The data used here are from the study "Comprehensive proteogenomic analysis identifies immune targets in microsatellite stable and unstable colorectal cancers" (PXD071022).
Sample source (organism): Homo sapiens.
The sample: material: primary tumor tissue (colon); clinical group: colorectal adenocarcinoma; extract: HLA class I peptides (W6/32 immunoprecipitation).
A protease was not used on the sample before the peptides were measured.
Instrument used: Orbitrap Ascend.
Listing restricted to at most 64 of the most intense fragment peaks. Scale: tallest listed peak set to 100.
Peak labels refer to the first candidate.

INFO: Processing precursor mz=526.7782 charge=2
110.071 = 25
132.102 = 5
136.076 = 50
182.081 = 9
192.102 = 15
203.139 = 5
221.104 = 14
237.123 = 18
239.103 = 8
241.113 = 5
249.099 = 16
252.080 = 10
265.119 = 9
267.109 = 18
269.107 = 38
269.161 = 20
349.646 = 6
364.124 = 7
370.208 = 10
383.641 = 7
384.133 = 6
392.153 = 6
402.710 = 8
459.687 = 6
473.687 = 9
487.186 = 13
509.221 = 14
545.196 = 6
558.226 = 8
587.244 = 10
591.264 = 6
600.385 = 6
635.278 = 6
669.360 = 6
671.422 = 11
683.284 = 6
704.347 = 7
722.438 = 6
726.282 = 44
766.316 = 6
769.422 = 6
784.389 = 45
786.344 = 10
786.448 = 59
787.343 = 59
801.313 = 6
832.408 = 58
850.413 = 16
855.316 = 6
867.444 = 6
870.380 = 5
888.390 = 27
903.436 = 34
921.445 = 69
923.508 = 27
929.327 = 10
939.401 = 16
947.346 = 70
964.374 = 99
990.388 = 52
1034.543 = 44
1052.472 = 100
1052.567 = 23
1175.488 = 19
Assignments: y1 (132.102), y2 (203.139), y5 (600.385), y6 (671.422), y7 (786.448), y8 (923.508), b2 (267.109), b7 (850.413), y7-NH3 (769.422), b2-H2O (249.099), b3-H2O (364.124), b5-H2O (591.264), b6-H2O (704.347), b7-H2O (832.408), b8-H2O (903.436), Imm-H (110.071)
Peptide call: EHDARIQAL [99%]
PTMs: none
Mass error: +0.8 ppm
Bonds covered: 6 of 8
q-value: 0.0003
Protein's organism: Homo sapiens
Neutral mass: 1051.542 Da
Residues the ladder does not order: R5-Q7
Probably co-isolated: MHDEAVTHL, charge 2, m/z 526.75; its peaks: b2 (269.107), y2 (269.161), y3 (370.208), b3 (384.133), y6 (669.360), b6 (683.284), y7 (784.389), y8 (921.445)